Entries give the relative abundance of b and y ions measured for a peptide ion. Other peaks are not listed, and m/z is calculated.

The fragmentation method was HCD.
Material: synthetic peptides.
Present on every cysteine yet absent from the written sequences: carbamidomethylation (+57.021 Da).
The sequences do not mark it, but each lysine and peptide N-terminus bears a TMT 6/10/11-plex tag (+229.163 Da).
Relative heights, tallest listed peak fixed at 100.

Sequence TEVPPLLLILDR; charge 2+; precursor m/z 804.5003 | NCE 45
175.12 74 y1
290.15 6 y2
331.22 34 b1
403.23 6 y3
460.26 100 b2
516.31 5 y4
559.33 59 b3
629.40 4 y5
656.38 5 b4
742.48 3 y6
855.57 1 y7
866.52 12 b6
952.62 5 y8
979.60 3 b7
1049.67 7 y9
1148.74 1 y10

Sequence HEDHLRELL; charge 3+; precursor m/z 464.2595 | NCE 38
132.10 54 y1
184.12 16 b1++
245.19 7 y2
248.64 10 b2++
306.15 39 b3++
367.23 74 b1
374.68 41 b4++
390.74 16 y6++
448.25 7 y7++
496.27 36 b2
509.28 23 b6++
530.33 45 y4
573.80 34 b7++
611.30 100 b3
630.34 7 b8++
643.41 75 y5
748.36 11 b4
780.47 28 y6
895.50 4 y7
1024.54 5 y8

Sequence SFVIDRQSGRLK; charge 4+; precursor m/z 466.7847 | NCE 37
317.20 19 b1
351.74 3 y4++
358.56 75 y7+++
376.28 53 y1
395.26 12 y5++
396.91 3 y8+++
459.29 41 y6++
464.27 100 b2
467.62 3 y10+++
474.28 12 b6++
489.36 34 y2
516.65 12 y11+++
537.34 6 y7++
563.34 84 b3
581.82 3 b8++
610.34 12 b9++
676.42 9 b4
791.45 25 b5

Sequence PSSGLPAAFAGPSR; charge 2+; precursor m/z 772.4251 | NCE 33
175.12 25 y1
327.22 3 b1
359.20 11 y3
414.26 27 b2
416.23 18 y4
487.26 16 y5
501.29 24 b3
558.31 45 b4
634.33 7 y6
671.39 100 b5
705.37 8 y7
768.45 3 b6
776.40 5 y8
839.48 17 b7
873.46 82 y9
910.52 32 b8
986.54 8 y10
1043.56 19 y11
1057.59 20 b9
1128.63 19 b10
1130.60 13 y12
1185.65 14 b11
1217.63 12 y13
1369.73 7 b13

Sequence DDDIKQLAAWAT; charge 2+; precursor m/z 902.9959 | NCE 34
120.07 1 y1
191.10 2 y2
345.20 11 b1
377.18 2 y3
460.22 17 b2
575.25 34 b3
587.33 46 b6++
643.87 57 b7++
679.39 100 b8++
688.34 4 b4
714.91 100 b9++
807.95 23 b10++
843.47 19 b11++
1045.59 2 b5
1173.65 3 b6
1230.74 2 y9
1286.74 2 b7
1357.77 3 b8
1428.81 2 b9

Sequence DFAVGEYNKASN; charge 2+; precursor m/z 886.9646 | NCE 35
345.20 100 b1
492.27 56 b2
563.30 82 b3
648.39 11 y4
662.37 36 b4
719.39 15 b5
741.90 20 b9++
762.43 9 y5
777.42 12 b10++
820.94 8 b11++
848.44 23 b6
925.49 10 y6
1011.50 8 b7
1054.54 3 y7
1111.56 18 y8
1125.54 7 b8
1210.63 7 y9
1281.66 5 y10
1428.73 5 y11

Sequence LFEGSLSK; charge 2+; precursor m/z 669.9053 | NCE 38
343.25 100 b1
376.28 47 y1
463.31 47 y2
490.32 40 b2
576.39 20 y3
619.37 47 b3
663.42 13 y4
676.39 13 b4
720.45 67 y5
763.42 33 b5
849.49 40 y6
876.50 20 b6
963.53 13 b7
996.56 67 y7

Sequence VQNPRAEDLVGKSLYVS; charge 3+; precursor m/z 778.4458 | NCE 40
106.05 1 y1
205.12 6 y2
329.24 38 b1
412.75 17 b5++
448.27 2 b6++
457.30 34 b2
512.79 14 b7++
570.30 100 b8++
571.34 54 b3
626.85 7 b9++
668.39 2 b4
676.38 7 b10++
704.89 3 b11++
833.47 2 y13++
882.00 3 y14++
883.52 3 b12++
895.53 1 b6
925.56 2 y6
927.04 2 b13++
1003.05 2 y16++
1024.57 2 b7
1081.65 4 y8
1139.60 10 b8
1194.73 5 y9
1252.68 3 b9
1351.75 1 b10